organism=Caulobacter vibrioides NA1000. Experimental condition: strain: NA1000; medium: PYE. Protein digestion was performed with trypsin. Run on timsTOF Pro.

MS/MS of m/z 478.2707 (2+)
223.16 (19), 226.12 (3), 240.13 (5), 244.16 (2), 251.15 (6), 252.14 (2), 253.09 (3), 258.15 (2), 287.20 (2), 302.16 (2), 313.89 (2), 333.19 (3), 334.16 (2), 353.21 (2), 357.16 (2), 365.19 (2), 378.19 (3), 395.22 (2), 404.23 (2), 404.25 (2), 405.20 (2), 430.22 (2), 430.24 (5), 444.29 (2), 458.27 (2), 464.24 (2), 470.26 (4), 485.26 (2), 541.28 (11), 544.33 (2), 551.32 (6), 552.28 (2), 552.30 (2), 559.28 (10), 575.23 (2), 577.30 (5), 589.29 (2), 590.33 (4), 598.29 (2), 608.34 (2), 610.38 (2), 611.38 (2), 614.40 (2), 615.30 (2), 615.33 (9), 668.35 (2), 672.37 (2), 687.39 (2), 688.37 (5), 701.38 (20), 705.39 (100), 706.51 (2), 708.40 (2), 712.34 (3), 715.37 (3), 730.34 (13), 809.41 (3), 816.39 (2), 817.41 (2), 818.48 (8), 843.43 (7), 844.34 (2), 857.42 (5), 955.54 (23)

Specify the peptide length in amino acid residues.
8 residues in total.

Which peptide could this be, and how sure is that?
HLPGFKEK (99%)

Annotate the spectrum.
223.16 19 a2
226.12 3 unknown
240.13 5 unknown
244.16 2 unknown
251.15 6 b2
252.14 2 unknown
253.09 3 unknown
258.15 2 unknown
287.20 2 unknown
302.16 2 unknown
313.89 2 unknown
333.19 3 unknown
334.16 2 unknown
353.21 2 y6++
357.16 2 unknown
365.19 2 unknown
378.19 3 unknown
395.22 2 unknown
404.23 2 unknown
404.25 2 y3
405.20 2 unknown
430.22 2 unknown
430.24 5 internal PGFK
444.29 2 unknown
458.27 2 unknown
464.24 2 unknown
470.26 4 unknown
485.26 2 unknown
541.28 11 unknown
544.33 2 unknown
551.32 6 y4
552.28 2 unknown
552.30 2 b5
559.28 10 unknown
575.23 2 unknown
577.30 5 unknown
589.29 2 unknown
590.33 4 y5-H2O
598.29 2 unknown
608.34 2 y5
610.38 2 unknown
611.38 2 unknown
614.40 2 unknown
615.30 2 unknown
615.33 9 unknown
668.35 2 unknown
672.37 2 unknown
687.39 2 y6-H2O
688.37 5 y6-NH3
701.38 20 unknown
705.39 100 y6
706.51 2 unknown
708.40 2 unknown
712.34 3 unknown
715.37 3 unknown
730.34 13 unknown
809.41 3 unknown
816.39 2 unknown
817.41 2 unknown
818.48 8 y7
843.43 7 unknown
844.34 2 unknown
857.42 5 unknown
955.54 23 parent
Probably mixed in: ILDQSQPR, 2+, precursor 478.76. Ions: 470.26 b4, 615.33 y5, 730.34 y6, 843.43 y7